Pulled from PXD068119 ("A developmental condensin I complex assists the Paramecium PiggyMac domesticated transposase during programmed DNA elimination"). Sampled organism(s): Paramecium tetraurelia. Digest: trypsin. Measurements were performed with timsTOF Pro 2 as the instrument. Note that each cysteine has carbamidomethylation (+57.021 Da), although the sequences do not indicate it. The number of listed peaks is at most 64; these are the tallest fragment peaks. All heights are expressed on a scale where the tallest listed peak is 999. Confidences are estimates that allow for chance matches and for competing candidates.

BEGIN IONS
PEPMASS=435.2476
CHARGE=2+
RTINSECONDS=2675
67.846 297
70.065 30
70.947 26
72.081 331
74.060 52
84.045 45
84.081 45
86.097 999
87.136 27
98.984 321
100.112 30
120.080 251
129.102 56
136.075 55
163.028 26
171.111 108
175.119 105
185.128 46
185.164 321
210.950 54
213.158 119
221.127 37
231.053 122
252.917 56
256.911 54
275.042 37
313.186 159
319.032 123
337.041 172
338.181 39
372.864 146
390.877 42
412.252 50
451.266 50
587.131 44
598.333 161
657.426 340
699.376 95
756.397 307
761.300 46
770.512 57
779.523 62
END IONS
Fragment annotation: imm. T at 74.060 | imm. L/I at 86.097 | imm. F at 120.080 | imm. Y at 136.075 | b2 at 171.111 | y1 at 175.119 | y2 at 338.181 | y3 at 451.266 | y4 at 598.333 | y5 at 699.376 | y6 at 756.397
Interpretation: IGTFLYR (prob. 0.99)
Modifications: none | Elemental formula: C42H64N10O10 | Calculated monoisotopic mass: 868.4807 Da | Mass error: -0.0 ppm | Intensity explained: 40% | Order not shown by the fragments: none